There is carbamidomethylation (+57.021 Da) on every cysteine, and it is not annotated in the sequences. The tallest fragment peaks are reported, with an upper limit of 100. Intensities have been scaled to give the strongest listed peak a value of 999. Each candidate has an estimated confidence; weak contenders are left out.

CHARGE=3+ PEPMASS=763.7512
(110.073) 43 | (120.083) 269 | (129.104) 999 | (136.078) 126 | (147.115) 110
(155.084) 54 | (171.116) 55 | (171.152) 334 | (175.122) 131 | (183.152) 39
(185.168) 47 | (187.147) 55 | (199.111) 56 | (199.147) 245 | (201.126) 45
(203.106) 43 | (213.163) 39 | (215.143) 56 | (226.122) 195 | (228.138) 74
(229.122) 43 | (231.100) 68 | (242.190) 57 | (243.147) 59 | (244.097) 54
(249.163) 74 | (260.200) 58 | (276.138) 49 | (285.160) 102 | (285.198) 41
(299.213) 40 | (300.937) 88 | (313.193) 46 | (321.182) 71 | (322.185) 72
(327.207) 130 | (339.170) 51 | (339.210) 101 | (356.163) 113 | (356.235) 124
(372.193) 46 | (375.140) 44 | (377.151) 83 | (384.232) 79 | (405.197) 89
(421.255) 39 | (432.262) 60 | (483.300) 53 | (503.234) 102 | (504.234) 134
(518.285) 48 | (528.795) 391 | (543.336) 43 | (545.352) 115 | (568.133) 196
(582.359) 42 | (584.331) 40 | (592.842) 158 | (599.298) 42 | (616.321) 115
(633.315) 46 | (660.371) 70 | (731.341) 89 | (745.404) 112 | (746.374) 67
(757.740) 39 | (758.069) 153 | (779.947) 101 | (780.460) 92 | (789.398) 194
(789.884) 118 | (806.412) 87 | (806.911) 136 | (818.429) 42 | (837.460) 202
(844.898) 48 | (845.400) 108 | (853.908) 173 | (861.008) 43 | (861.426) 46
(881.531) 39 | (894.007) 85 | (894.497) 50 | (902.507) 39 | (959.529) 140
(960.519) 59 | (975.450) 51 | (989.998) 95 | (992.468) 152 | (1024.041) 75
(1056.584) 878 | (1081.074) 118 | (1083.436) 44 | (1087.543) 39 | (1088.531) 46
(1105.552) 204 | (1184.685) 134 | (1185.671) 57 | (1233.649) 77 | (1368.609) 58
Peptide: KNEMIN[Deamidated]NFIKPGLEDLAVSR [probable]
Mods: deamidation on N6
Molecular formula: C100H165N27O32S
Mass error: +21.1 ppm
Share of listed intensity explained: 49%
Backbone bonds with an ion: 16 of 19
Residues the ladder does not order: L13-E14, A17-S19
Fragment annotation: 175.122 (y1), 432.262 (y4), 545.352 (y5), 660.371 (y6), 902.507 (y8), 959.529 (y9), 1056.584 (y10), 528.795 (y10++), 1184.685 (y11), 592.842 (y11++), 779.947 (y14++), 837.460 (y15++), 894.007 (y16++), 1024.041 (y18++), 1081.074 (y19++), 243.147 (b2), 372.193 (b3), 503.234 (b4), 616.321 (b5), 731.341 (b6), 845.400 (b7), 992.468 (b8), 1105.552 (b9), 1233.649 (b10), 322.185 (y6-NH3++), 584.331 (y11-NH3++), 226.122 (b2-NH3), 599.298 (b5-NH3), 975.450 (b8-NH3), 1087.543 (b9-H2O), 1088.531 (b9-NH3), 806.412 (b14-H2O++), 806.911 (b14-NH3++), 757.740 (p-H2O+++), 758.069 (p-NH3+++), 155.084 (PG internal), 171.116 (GL internal), 201.126 (IN[Deamidated]-CO internal), 229.122 (IN[Deamidated] internal), 242.190 (IK internal), 244.097 (NE internal), 375.140 (NEM internal), 377.151 (N[Deamidated]NF internal), 120.083 (immonium F)

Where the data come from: Conditions of this sample: material: bacterial cells; medium: meat simulation medium; time: exponential growth phase. Proteolytic enzyme: trypsin. Run on Q Exactive HF-X, fragmented with HCD.